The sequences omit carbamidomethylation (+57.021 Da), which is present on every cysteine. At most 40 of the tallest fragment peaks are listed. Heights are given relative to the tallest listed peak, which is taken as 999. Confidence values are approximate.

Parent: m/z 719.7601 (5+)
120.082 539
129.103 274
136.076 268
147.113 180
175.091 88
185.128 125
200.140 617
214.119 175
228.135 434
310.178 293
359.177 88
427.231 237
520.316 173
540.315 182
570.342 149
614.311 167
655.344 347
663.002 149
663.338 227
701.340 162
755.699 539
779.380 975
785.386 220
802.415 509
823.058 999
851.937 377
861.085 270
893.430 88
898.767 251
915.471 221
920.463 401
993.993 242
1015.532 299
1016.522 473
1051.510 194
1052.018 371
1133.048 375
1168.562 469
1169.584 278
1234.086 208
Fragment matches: y1 +K at 147.113, y2 +Y at 310.178, y4 +PL at 520.316, y8 at 915.471, y9 +T at 1016.522, y15²⁺ at 851.937, y16²⁺ +H at 920.463, y17²⁺ +F at 993.993, y17³⁺ at 663.002, y18²⁺ +D at 1051.510, y18³⁺ at 701.340, y19²⁺ +Y at 1133.048, y19³⁺ at 755.699, y20²⁺ +A at 1168.562, y20³⁺ at 779.380, y21²⁺ +M at 1234.086, y21³⁺ at 823.058, y23³⁺ +NL at 898.767, b2 +IA at 185.128, b4 +QN at 427.231, b5 +L at 540.315, b6 +D at 655.344, b7 +F at 802.415, b9 +VN at 1015.532, y1-H2O at 129.103, b7-NH3 at 785.386, internal NL-CO at 200.140, internal VN at 214.119, internal NL at 228.135, internal NLM at 359.177, imm F at 120.082, imm Y at 136.076, y17³⁺ M+1 at 663.338, y18²⁺ M+1 at 1052.018
Rank 1: IAQNLDFVNLMAYDFHGSWEKVTGHNSPLYK
Match confidence: confident
PTMs: none
Molecular formula: C165H240N42O47S
Calculated monoisotopic mass: 3593.7402 Da
Explained intensity: 92%
Backbone bonds with an ion: 19 of 30
Observed mass: 3593.764 Da

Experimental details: The sample was obtained from Homo sapiens. Peptides were produced with trypsin as the protease. Peptides were fragmented with HCD.